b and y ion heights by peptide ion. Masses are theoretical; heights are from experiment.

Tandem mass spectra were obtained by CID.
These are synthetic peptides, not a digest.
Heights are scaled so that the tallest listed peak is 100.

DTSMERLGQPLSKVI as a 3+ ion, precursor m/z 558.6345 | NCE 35
  180.136:1 <y3 2+>
  217.082:8 <b2>
  231.170:2 <y2>
  280.194:1 <y5 2+>
  304.114:2 <b3>
  328.721:48 <y6 2+>
  359.265:3 <y3>
  392.750:4 <y7 2+>
  417.195:5 <b7 2+>
  421.261:3 <y8 2+>
  435.154:2 <b4>
  446.297:8 <y4>
  477.803:3 <y9 2+>
  509.735:46 <b9 2+>
  559.381:1 <y5>
  564.197:1 <b5>
  614.803:6 <b11 2+>
  620.375:29 <y11 2+>
  656.434:62 <y6>
  658.319:11 <b12 2+>
  685.895:22 <y12 2+>
  722.367:20 <b13 2+>
  729.411:100 <y13 2+>
  771.901:72 <b14 2+>
  779.935:3 <y14 2+>
  784.493:3 <y7>
  833.382:3 <b7>
  841.514:2 <y8>
  890.404:4 <b8>
  954.598:1 <y9>
  1018.462:14 <b9>
  1115.515:1 <b10>
  1228.599:1 <b11>
  1315.631:1 <b12>

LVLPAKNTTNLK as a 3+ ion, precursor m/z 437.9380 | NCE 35
  147.113:1 <y1>
  213.160:13 <b2>
  238.147:1 <y4 2+>
  326.244:4 <b3>
  345.693:1 <y6 2+>
  368.739:1 <b7 2+>
  374.240:1 <y3>
  409.740:1 <y7 2+>
  419.263:1 <b8 2+>
  423.297:1 <b4>
  445.259:1 <y8 2+>
  469.787:1 <b9 2+>
  475.287:1 <y4>
  493.785:31 <y9 2+>
  494.334:31 <b5>
  526.809:1 <b10 2+>
  550.327:100 <y10 2+>
  576.335:1 <y5>
  583.351:1 <b11 2+>
  599.861:6 <y11 2+>
  622.429:1 <b6>
  690.378:1 <y6>
  736.472:1 <b7>
  818.473:1 <y7>
  837.519:1 <b8>
  889.510:1 <y8>
  1052.610:1 <b10>

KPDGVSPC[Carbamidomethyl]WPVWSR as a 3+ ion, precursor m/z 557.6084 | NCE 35
  171.095:1 <b3 2+>
  175.119:1 <y1>
  199.605:1 <b4 2+>
  224.619:1 <y3 2+>
  226.155:1 <b2>
  249.140:1 <b5 2+>
  262.151:3 <y2>
  274.153:1 <y4 2+>
  292.656:1 <b6 2+>
  322.679:58 <y5 2+>
  341.182:2 <b3>
  398.203:1 <b4>
  415.719:25 <y6 2+>
  448.230:21 <y3>
  495.734:1 <y7 2+>
  497.272:8 <b5>
  544.261:16 <y8 2+>
  547.299:10 <y4>
  562.763:2 <b10 2+>
  584.304:13 <b6>
  587.777:8 <y9 2+>
  612.298:9 <b11 2+>
  637.311:1 <y10 2+>
  644.352:100 <y5>
  665.822:1 <y11 2+>
  681.357:1 <b7>
  705.337:5 <b12 2+>
  723.335:4 <y12 2+>
  748.853:2 <b13 2+>
  830.431:15 <y6>
  841.387:18 <b8>
  990.461:1 <y7>
  1027.467:21 <b9>
  1087.514:1 <y8>
  1124.519:1 <b10>
  1174.546:1 <y9>
  1223.588:1 <b11>

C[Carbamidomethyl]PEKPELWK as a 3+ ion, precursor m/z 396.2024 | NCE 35
  147.113:5 <y1>
  167.100:1 <y2 2+>
  223.642:1 <y3 2+>
  258.091:4 <b2>
  258.118:4 <b4 2+>
  288.163:1 <y4 2+>
  306.644:1 <b5 2+>
  333.192:6 <y2>
  371.165:7 <b6 2+>
  387.133:9 <b3>
  400.737:6 <y6 2+>
  427.707:2 <b7 2+>
  446.276:13 <y3>
  465.258:28 <y7 2+>
  513.785:100 <y8 2+>
  515.228:16 <b4>
  520.747:30 <b8 2+>
  575.319:5 <y4>
  612.281:1 <b5>
  672.372:17 <y5>
  741.324:1 <b6>
  800.466:2 <y6>
  854.408:2 <b7>
  929.509:1 <y7>
  1040.487:1 <b8>

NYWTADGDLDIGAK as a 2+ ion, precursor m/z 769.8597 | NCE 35
  218.150:1 <y2>
  275.171:11 <y3>
  278.114:7 <b2>
  366.200:1 <y7 2+>
  388.255:9 <y4>
  452.225:1 <y9 2+>
  464.193:37 <b3>
  487.743:2 <y10 2+>
  503.282:12 <y5>
  538.267:5 <y11 2+>
  565.241:24 <b4>
  616.366:31 <y6>
  631.307:36 <y12 2+>
  636.278:24 <b5>
  712.838:13 <y13 2+>
  731.393:11 <y7>
  751.305:67 <b6>
  788.415:47 <y8>
  808.326:4 <b7>
  903.442:57 <y9>
  923.353:9 <b8>
  974.479:51 <y10>
  1036.437:8 <b9>
  1075.527:100 <y11>
  1151.464:10 <b10>
  1261.606:58 <y12>
  1264.548:20 <b11>
  1392.607:10 <b13>
  1424.669:1 <y13>

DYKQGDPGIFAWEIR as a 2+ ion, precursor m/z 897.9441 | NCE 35
  279.098:1 <b2>
  288.203:2 <y2>
  402.680:1 <b7 2+>
  407.193:1 <b3>
  417.246:1 <y3>
  431.190:1 <b8 2+>
  496.272:1 <y8 2+>
  535.251:4 <b4>
  561.267:1 <b10 2+>
  592.273:8 <b5>
  602.311:1 <y10 2+>
  603.325:3 <y4>
  674.362:3 <y5>
  694.852:1 <y12 2+>
  707.299:45 <b6>
  754.346:1 <b13 2+>
  758.899:6 <y13 2+>
  804.352:1 <b7>
  810.888:1 <b14 2+>
  821.430:9 <y6>
  840.431:30 <y14 2+>
  861.374:1 <b8>
  934.515:2 <y7>
  974.458:4 <b9>
  991.536:1 <y8>
  1088.589:100 <y9>
  1121.526:2 <b10>
  1192.563:1 <b11>
  1203.616:3 <y10>
  1260.637:10 <y11>
  1378.643:1 <b12>
  1388.696:8 <y12>
  1507.685:2 <b13>
  1516.791:1 <y13>
  1620.769:1 <b14>
  1679.854:1 <y14>